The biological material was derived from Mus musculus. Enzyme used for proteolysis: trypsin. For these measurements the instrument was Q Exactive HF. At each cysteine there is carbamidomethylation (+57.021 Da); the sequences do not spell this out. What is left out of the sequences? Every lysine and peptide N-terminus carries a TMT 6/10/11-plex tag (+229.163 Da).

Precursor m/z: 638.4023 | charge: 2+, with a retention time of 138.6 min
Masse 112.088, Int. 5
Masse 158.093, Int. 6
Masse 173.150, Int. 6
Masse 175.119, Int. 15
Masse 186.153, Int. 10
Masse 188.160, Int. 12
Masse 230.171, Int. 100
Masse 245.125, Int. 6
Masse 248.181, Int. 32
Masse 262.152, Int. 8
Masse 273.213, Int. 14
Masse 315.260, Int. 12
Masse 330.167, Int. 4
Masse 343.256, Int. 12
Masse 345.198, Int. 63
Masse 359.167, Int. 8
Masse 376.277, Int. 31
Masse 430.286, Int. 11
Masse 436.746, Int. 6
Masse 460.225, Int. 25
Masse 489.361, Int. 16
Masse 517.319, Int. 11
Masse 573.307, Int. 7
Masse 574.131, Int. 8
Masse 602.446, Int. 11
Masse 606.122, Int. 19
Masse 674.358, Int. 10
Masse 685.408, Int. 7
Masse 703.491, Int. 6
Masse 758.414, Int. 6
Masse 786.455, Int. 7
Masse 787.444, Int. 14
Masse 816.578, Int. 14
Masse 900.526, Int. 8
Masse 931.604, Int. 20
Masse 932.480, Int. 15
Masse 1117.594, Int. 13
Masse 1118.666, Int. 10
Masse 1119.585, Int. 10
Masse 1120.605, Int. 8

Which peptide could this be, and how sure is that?
N[+0.9840]DITLLK
Assignment confidence: 99%

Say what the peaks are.
cleaved tag 230.171; internal DIT 330.167; b1 345.198; y1 376.277; b2 460.225; y2 489.361; b3 573.307; y3 602.446; b4 674.358; y4 703.491; b5 787.444; y5 816.578; b6 900.526; y6 931.604

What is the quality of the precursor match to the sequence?
The m/z calculates to 638.3999, so the error is +3.8 ppm.